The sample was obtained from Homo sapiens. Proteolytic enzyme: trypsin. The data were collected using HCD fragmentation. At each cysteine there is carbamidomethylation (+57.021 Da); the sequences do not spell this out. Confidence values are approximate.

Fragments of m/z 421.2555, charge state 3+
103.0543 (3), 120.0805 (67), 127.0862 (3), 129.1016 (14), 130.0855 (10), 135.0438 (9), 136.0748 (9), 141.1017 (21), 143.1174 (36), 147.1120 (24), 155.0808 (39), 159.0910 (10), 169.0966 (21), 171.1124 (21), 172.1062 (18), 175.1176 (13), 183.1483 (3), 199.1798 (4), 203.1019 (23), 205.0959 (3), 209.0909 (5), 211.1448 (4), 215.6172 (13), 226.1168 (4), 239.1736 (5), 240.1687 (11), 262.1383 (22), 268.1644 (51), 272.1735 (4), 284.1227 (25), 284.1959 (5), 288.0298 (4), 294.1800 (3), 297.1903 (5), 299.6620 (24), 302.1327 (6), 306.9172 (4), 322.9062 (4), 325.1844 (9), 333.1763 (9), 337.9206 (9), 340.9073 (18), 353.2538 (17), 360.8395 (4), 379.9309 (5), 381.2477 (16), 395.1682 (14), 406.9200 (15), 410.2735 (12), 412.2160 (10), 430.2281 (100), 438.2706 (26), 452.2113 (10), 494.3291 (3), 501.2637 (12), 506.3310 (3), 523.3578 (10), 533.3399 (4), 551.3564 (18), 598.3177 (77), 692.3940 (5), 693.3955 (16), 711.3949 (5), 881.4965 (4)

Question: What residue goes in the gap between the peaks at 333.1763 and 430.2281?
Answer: The spacing of 97.0518 matches proline (P), whose residue mass is 97.0528.

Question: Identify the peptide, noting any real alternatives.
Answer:
  GLLPGLLPAPADK (almost certain, 99%)

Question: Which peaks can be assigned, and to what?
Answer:
147.1120,y1
262.1383,y2
333.1763,y3
430.2281,y4
215.6172,y4++
501.2637,y5
598.3177,y6
299.6620,y6++
711.3949,y7
881.4965,y9
171.1124,b2
284.1959,b3
381.2477,b4
438.2706,b5
551.3564,b6
129.1016,y1-H2O
130.0855,y1-NH3
412.2160,y4-H2O
693.3955,y7-H2O
533.3399,b6-H2O
143.1174,a2
353.2538,a4
410.2735,a5
523.3578,a6
127.0862,internal PG-CO
141.1017,internal PA-CO
155.0808,internal PG
169.0966,internal PA
183.1483,internal LP-CO
211.1448,internal LP
268.1644,internal LPG
284.1227,internal PAD
452.2113,internal PAPAD